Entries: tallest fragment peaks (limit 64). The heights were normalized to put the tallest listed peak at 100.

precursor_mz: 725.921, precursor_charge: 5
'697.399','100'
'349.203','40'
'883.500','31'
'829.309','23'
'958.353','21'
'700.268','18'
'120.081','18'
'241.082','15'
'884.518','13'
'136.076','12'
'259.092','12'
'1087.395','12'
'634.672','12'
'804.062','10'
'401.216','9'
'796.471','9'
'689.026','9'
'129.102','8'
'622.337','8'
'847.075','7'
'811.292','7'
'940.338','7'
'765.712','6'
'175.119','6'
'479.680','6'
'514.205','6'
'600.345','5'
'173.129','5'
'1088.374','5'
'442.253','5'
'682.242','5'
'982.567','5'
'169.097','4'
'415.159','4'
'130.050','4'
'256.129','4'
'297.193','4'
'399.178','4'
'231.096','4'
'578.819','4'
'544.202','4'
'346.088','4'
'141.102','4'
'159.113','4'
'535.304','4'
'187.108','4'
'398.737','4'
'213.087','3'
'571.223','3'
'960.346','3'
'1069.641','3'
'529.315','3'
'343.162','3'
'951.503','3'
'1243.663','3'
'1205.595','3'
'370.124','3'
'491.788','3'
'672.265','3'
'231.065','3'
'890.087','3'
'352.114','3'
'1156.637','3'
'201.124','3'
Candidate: FNHDGEEEEEDDDYGSRTGSISSSVSVPAKPER (confidence 99%)
Elemental formula: C149H225N43O63 | Matched intensity: 86% | Precursor neutral mass: 3624.569 Da | Order not shown by the fragments: F1-H3, G15-I21, A29-K30, P31-E32
Annotated peaks:
'697.399','100' <y6>
'349.203','40' <y6++>
'883.500','31' <y8>
'829.309','23' <b7>
'958.353','21' <b8>
'700.268','18' <b6>
'120.081','18' <imm. F>
'241.082','15' <internal EE-H2O>
'884.518','13' <?>
'136.076','12' <imm. Y>
'259.092','12' <internal EE>
'1087.395','12' <b9>
'634.672','12' <y19+++>
'804.062','10' <y23+++>
'401.216','9' <y3>
'796.471','9' <y7>
'689.026','9' <y20+++>
'129.102','8' <?>
'622.337','8' <y12++>
'847.075','7' <y24+++>
'811.292','7' <?>
'940.338','7' <b8-H2O>
'765.712','6' <y22+++>
'175.119','6' <y1>
'479.680','6' <b8++>
'514.205','6' <b4>
'600.345','5' <y5>
'173.129','5' <internal SI-CO>
'1088.374','5' <?>
'442.253','5' <y8++>
'682.242','5' <?>
'982.567','5' <y9>
'169.097','4' <internal PA>
'415.159','4' <b7++>
'130.050','4' <?>
'256.129','4' <?>
'297.193','4' <internal PAK>
'399.178','4' <b3>
'231.096','4' <internal EE-CO>
'578.819','4' <y11++>
'544.202','4' <b9++>
'346.088','4' <internal DDD>
'141.102','4' <internal PA-CO>
'159.113','4' <internal SV-CO>
'535.304','4' <y10++>
'187.108','4' <internal SV>
'398.737','4' <y7++>
'213.087','3' <?>
'571.223','3' <b5>
'960.346','3' <?>
'1069.641','3' <?>
'529.315','3' <?>
'343.162','3' <?>
'951.503','3' <y19++>
'1243.663','3' <y12>
'1205.595','3' <?>
'370.124','3' <?>
'491.788','3' <y9++>
'672.265','3' <?>
'231.065','3' <?>
'890.087','3' <y25+++>
'352.114','3' <?>
'1156.637','3' <y11>
'201.124','3' <internal SI>

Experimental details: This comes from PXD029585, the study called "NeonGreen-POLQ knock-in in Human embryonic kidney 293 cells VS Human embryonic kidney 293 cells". This sample is of Homo sapiens origin. Recorded for this sample: strain: HEK-293T; material: nuclear extract; extract: mNeonGreen-Trap immunoprecipitation. The proteins underwent trypsin digestion. The fragmentation method was HCD, and the measurements were made on Orbitrap Exploris 480.